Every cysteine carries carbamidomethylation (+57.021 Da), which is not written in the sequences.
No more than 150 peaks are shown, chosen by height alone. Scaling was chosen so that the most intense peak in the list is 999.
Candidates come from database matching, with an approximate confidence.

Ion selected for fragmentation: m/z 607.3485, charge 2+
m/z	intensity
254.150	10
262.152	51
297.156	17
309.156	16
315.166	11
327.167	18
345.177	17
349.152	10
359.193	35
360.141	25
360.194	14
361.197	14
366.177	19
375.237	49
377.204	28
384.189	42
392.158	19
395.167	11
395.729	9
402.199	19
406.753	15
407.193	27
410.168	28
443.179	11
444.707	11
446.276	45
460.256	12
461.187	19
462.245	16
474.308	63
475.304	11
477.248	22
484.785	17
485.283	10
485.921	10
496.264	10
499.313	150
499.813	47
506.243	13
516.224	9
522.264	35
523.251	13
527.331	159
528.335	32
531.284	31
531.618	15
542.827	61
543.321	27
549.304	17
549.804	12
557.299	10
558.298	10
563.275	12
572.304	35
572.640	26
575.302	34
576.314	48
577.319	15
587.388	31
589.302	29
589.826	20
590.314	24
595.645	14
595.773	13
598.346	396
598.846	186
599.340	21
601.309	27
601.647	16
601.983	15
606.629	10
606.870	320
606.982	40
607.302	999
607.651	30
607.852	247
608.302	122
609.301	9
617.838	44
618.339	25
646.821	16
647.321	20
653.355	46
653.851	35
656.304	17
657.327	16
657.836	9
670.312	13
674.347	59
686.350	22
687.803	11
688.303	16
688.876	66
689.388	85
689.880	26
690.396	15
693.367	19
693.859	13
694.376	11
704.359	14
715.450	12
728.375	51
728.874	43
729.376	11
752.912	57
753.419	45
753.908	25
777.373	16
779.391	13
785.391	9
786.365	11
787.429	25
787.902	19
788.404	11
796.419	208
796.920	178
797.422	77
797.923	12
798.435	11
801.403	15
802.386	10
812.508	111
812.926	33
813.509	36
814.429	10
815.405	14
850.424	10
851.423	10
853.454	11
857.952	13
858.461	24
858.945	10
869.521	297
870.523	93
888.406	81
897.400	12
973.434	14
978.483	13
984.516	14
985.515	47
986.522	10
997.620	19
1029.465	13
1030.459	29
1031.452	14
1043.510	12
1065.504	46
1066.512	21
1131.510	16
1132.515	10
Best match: ESKGPQIVLSR, very strong
Modifications: none | Elemental formula: C52H92N16O17 | Theoretical neutral mass: 1212.6826 Da | Share of listed intensity explained: 26% | Bond coverage: 9 of 10 | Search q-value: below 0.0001 | From protein: Transcription termination/antitermination protein NusA (nusA, Q1DAM8) | Protein positions: 223-233 | Protein's organism: Myxococcus xanthus | Precursor neutral mass: 1212.682 Da | Stretches of unproven order: S10-R11
Ion assignments: y2 (262.152); b3-H2O (327.167); b3 (345.177); y3 (375.237); b4-H2O (384.189); b4 (402.199); y7^2 (406.753); y4 (474.308); y9^2 (499.313); y9^2 13C (499.813); y10^2 (542.827); y5 (587.388); p-H2O^2 (598.346); p-H2O^2 13C (598.846); y6 (715.450); y7 (812.508); y7 13C (813.509); y8 (869.521); y8 13C (870.523); y9 (997.620)

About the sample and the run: The sample derives from Myxococcus xanthus DK 1622. Sample conditions: strain: DK1622 background; material: cells. The proteins were cleaved with trypsin. MS instrument: Orbitrap Exploris 480 | fragmentation: HCD.